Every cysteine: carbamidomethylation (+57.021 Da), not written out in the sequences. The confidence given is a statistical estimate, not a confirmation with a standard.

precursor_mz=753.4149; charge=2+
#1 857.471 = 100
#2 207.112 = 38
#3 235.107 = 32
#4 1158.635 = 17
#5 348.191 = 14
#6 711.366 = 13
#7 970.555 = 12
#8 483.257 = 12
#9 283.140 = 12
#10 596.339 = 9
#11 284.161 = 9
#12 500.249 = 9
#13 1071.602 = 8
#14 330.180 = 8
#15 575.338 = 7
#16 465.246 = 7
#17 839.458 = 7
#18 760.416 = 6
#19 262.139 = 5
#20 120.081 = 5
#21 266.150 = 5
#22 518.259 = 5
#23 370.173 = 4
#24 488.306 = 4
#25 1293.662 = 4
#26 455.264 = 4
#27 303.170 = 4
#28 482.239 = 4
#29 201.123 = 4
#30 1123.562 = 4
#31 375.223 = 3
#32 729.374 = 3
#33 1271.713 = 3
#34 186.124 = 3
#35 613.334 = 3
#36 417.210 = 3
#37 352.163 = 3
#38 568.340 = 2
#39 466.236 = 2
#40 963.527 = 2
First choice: SFLSTLPGQSLIDK
Match probability: 99%
Close rivals: none
Theoretical neutral mass: 1504.8137 Da
Precursor mass error: +1.0 ppm
Bonds covered: 10 of 13
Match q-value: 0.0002
Observed mass: 1504.815 Da
Order taken from the database: S1-F2, G8-Q9, D13-K14
Peak annotations:
immonium F 120.081
int. LS 201.123
a2 207.112
b2 235.107
y2 262.139
int. PGQ 283.140
b3-H2O 330.180
b3 348.191
int. PGQS 370.173
y3 375.223
b4-H2O 417.210
int. PGQSL 483.257
y4 488.306
b5-H2O 518.259
y5 575.338
int. PGQSLI 596.339
y7 760.416
y8-H2O 839.458
y8 857.471
y9 970.555
y10 1071.602
y11 1158.635
y12 1271.713

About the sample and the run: The digest was prepared with trypsin. The peptides were measured on Orbitrap Fusion Lumos.